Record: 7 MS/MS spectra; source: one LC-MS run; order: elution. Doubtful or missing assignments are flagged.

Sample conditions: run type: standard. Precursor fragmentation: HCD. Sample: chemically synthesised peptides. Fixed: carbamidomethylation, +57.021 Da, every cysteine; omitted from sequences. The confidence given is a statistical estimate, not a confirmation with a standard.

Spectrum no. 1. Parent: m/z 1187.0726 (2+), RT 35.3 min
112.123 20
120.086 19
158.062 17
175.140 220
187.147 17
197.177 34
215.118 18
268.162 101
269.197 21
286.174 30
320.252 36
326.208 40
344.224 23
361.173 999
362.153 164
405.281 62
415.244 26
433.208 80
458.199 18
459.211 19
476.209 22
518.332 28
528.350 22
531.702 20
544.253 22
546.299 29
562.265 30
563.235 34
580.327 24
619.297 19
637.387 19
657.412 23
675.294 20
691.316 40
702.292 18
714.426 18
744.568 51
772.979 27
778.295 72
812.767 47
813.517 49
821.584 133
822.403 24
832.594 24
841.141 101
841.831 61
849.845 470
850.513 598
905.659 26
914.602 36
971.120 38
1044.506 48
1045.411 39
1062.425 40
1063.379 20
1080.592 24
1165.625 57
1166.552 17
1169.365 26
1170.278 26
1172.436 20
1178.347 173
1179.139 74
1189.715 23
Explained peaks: 476.209 [y4] | 563.235 [y5] | 1044.506 [y21^2] | 286.174 [b3] | 458.199 [y4-H2O] | 268.162 [b3-H2O] | 187.147 [a2]
Potential peptides:
1) LTAFLEGPGPAAGEQRSGASDGER - 0.60

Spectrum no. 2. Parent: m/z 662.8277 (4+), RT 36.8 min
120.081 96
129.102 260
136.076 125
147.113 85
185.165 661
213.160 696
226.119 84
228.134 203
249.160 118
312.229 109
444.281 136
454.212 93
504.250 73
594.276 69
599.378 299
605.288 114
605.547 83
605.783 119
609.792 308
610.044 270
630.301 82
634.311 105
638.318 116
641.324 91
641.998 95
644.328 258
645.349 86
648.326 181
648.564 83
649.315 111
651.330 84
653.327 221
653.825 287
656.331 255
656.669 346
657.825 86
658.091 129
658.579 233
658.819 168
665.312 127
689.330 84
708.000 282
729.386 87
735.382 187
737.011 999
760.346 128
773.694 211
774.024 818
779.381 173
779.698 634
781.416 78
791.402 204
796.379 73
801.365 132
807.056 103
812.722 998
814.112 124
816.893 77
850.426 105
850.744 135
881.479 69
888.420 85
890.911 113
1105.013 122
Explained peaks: 147.113 [y1] | 454.212 [y3] | 779.381 [y6] | 890.911 [y15^2] | 594.276 [y15^3] | 708.000 [y19^3] | 1105.013 [y20^2] | 737.011 [y20^3] | 779.698 [y21^3] | 812.722 [y22^3] | 609.792 [y22^4] | 213.160 [b2] | 312.229 [b3] | 656.331 [b19^3] | 129.102 [y1-H2O] | 651.330 [b13-H2O^2] | 185.165 [a2] | 658.579 [precursor-NH3^4] | 228.134 [internal-VQ] | 120.081 [immonium F] | 136.076 [immonium Y] | 610.044 [y22^4 isotope] | 656.669 [b19^3 isotope]
Potential peptides:
1) VLVQSGANVHAQDAMGYKPIDFCK - 0.90
Explained intensity: 55%; Bonds covered: 9 of 23

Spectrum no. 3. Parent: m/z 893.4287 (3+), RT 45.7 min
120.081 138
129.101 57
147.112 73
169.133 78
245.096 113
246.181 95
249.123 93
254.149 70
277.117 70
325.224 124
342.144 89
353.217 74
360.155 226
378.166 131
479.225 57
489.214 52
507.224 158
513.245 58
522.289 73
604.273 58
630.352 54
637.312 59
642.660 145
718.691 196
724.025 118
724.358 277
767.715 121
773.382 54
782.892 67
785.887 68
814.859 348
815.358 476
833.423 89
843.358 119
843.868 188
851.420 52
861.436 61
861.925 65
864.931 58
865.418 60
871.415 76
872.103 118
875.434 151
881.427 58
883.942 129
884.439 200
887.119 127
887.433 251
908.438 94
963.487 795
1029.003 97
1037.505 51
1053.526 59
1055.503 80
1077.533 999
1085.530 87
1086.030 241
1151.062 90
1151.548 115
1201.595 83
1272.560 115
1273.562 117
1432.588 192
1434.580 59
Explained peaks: 630.352 [y12^2] | 782.892 [y15^2] | 833.423 [y16^2] | 963.487 [y18^2] | 1029.003 [y19^2] | 1077.533 [y20^2] | 1151.062 [y21^2] | 767.715 [y21^3] | 1201.595 [y22^2] | 277.117 [b2] | 378.166 [b3] | 522.289 [y10-H2O^2] | 360.155 [b3-H2O] | 507.224 [b4-H2O] | 604.273 [b5-H2O] | 249.123 [a2] | 887.433 [precursor-H2O^3] | 489.214 [internal-PMPY] | 120.081 [immonium F]
Potential peptides:
1) EFTFPMPYTSSMPTAHRGSLAPPR - 0.90
Explained intensity: 41%; Bonds covered: 8 of 23

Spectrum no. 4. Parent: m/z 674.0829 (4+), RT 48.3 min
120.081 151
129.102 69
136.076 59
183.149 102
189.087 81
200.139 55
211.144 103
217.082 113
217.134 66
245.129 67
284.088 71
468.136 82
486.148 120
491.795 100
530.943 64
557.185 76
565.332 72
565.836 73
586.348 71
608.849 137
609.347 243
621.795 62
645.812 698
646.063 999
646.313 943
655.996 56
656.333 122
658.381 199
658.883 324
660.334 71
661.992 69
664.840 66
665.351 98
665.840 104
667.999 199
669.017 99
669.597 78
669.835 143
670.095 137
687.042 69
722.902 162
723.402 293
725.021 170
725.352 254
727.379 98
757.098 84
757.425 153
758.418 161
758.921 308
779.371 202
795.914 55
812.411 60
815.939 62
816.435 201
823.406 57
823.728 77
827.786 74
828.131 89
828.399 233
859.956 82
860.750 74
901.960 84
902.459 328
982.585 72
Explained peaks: 757.425 [y6] | 727.379 [y13^2] | 795.914 [y14^2] | 530.943 [y14^3] | 725.021 [y19^3] | 779.371 [y20^3] | 828.399 [y21^3] | 860.750 [y22^3] | 645.812 [y22^4] | 211.144 [b2] | 646.313 [b17^3] | 183.149 [a2] | 669.835 [precursor-NH3^4] | 120.081 [immonium F] | 136.076 [immonium Y] | 646.063 [y22^4 isotope] | 725.352 [y19^3 isotope]
Potential peptides:
1) LPFYGCAFFHGEVDKPAQGFLHR - 0.90
Explained intensity: 45%; Bonds covered: 7 of 22

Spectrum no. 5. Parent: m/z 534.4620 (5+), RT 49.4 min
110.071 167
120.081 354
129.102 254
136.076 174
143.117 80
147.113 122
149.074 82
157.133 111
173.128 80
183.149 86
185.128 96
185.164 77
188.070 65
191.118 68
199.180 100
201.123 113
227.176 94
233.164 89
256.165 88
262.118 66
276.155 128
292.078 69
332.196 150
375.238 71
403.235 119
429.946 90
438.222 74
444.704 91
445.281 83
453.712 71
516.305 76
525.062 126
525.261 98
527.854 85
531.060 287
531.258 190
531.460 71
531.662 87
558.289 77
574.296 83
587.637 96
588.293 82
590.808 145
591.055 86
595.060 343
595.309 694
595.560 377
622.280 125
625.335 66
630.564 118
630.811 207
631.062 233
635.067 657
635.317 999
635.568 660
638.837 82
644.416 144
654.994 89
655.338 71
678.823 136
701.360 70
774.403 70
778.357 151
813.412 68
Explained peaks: 147.113 [y1] | 276.155 [y2] | 778.357 [y7] | 453.712 [y8^2] | 622.280 [y11^2] | 678.823 [y12^2] | 654.994 [y17^3] | 292.078 [b2] | 438.222 [b11^3] | 813.412 [b14^2] | 129.102 [y1-H2O] | 444.704 [y8-H2O^2] | 531.060 [precursor-NH3^5] | 110.071 [immonium H] | 120.081 [immonium F] | 531.258 [precursor-NH3^5 isotope] | 531.460 [precursor-NH3^5 2nd isotope] | 531.662 [precursor-NH3^5 3rd isotope]
Potential peptides:
1) MCGPFLKDILHLAEHQGTQSEEK - 0.90
Explained intensity: 25%; Bonds covered: 9 of 22

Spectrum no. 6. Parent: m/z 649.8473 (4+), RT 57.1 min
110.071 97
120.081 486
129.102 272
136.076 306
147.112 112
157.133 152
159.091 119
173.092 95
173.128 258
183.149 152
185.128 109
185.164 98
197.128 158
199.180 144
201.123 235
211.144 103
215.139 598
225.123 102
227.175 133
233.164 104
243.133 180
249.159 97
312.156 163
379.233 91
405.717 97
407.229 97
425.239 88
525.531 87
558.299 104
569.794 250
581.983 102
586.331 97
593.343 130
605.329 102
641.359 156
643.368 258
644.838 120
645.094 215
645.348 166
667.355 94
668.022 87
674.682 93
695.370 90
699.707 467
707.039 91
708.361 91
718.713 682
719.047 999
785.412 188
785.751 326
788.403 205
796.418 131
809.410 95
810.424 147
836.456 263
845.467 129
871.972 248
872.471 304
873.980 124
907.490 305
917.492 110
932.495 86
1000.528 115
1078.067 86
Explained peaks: 147.112 [y1] | 643.368 [y5] | 845.467 [y7] | 932.495 [y8] | 836.456 [y15^2] | 871.972 [y16^2] | 907.490 [y17^2] | 605.329 [y17^3] | 1000.528 [y18^2] | 667.355 [y18^3] | 699.707 [y19^3] | 718.713 [y20^3] | 785.412 [y22^3] | 243.133 [b2] | 129.102 [y1-H2O] | 225.123 [b2-H2O] | 312.156 [b3-H2O] | 425.239 [b4-H2O] | 215.139 [a2] | 645.348 [precursor-H2O^4] | 157.133 [internal-LA-CO] | 173.128 [internal-IS-CO] | 185.128 [internal-LA] | 201.123 [internal-IS] | 110.071 [immonium H] | 120.081 [immonium F] | 159.091 [immonium W] | 719.047 [y20^3 isotope] | 785.751 [y22^3 isotope] | 872.471 [y16^2 isotope]
Potential peptides:
1) EISLGPWAAGTHFLAISTTPWGRK - 0.90
Explained intensity: 64%; Bonds covered: 11 of 23

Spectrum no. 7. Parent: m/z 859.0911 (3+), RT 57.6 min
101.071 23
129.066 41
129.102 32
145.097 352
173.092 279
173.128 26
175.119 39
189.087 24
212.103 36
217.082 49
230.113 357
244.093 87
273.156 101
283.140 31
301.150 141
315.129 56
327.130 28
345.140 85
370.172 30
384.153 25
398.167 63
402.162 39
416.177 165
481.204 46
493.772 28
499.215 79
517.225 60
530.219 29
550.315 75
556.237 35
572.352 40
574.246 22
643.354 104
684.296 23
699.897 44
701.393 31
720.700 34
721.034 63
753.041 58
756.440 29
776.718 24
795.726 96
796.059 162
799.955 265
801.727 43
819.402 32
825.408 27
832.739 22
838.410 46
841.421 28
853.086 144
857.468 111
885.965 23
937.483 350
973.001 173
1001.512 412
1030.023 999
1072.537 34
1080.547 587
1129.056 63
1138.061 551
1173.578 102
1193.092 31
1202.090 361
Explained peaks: 175.119 [y1] | 572.352 [y5] | 701.393 [y6] | 493.772 [y8^2] | 550.315 [y9^2] | 643.354 [y10^2] | 699.897 [y11^2] | 756.440 [y12^2] | 799.955 [y13^2] | 857.468 [y14^2] | 937.483 [y15^2] | 973.001 [y16^2] | 1001.512 [y17^2] | 1030.023 [y18^2] | 1080.547 [y19^2] | 1138.061 [y20^2] | 1173.578 [y21^2] | 1202.090 [y22^2] | 801.727 [y22^3] | 825.408 [y23^3] | 173.092 [b2] | 230.113 [b3] | 301.150 [b4] | 416.177 [b5] | 517.225 [b6] | 574.246 [b7] | 1129.056 [y20-H2O^2] | 1193.092 [y22-H2O^2] | 212.103 [b3-H2O] | 283.140 [b4-H2O] | 398.167 [b5-H2O] | 499.215 [b6-H2O] | 556.237 [b7-H2O] | 684.296 [b9-H2O] | 145.097 [a2] | 273.156 [a4] | 853.086 [precursor-H2O^3] | 101.071 [internal-AG-CO] | 129.066 [internal-AG] | 189.087 [internal-DT-CO] | 217.082 [internal-DT] | 244.093 [internal-GAD] | 315.129 [internal-AGAD] | 345.140 [internal-GADT]
Potential peptides:
1) TAGADTGGACDSLLWIREELGNLR - 0.99
Explained intensity: 88%; Bonds covered: 19 of 23